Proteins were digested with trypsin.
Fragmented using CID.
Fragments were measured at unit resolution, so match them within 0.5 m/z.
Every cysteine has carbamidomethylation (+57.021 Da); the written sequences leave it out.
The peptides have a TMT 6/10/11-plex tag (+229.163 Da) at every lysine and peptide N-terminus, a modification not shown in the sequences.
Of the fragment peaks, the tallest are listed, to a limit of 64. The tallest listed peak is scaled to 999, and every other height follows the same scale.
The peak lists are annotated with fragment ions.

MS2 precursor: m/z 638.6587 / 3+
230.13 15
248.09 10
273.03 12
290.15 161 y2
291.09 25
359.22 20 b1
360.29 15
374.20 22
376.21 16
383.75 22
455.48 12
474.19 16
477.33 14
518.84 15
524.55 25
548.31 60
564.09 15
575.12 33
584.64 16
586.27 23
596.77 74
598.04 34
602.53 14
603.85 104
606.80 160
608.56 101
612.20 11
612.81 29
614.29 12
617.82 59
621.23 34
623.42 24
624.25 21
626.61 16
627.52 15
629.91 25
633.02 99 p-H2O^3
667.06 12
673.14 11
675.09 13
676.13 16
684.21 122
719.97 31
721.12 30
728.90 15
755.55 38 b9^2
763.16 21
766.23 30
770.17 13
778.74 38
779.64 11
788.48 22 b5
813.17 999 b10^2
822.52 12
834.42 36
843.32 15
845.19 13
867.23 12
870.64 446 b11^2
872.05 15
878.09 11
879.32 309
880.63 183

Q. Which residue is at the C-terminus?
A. R (arginine).

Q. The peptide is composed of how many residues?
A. Length: 12 residues.

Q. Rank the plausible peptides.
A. EVCGLGCFKDDR, near certain, 99%

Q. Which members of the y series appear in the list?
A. y2.

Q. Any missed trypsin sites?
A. Missed cleavages: 1; C-terminal to K9.

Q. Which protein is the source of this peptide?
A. Uncharacterized protein KIAA0930 homolog (Q3UE31), residues 17 to 28; it is shared, with other genes numbering 2.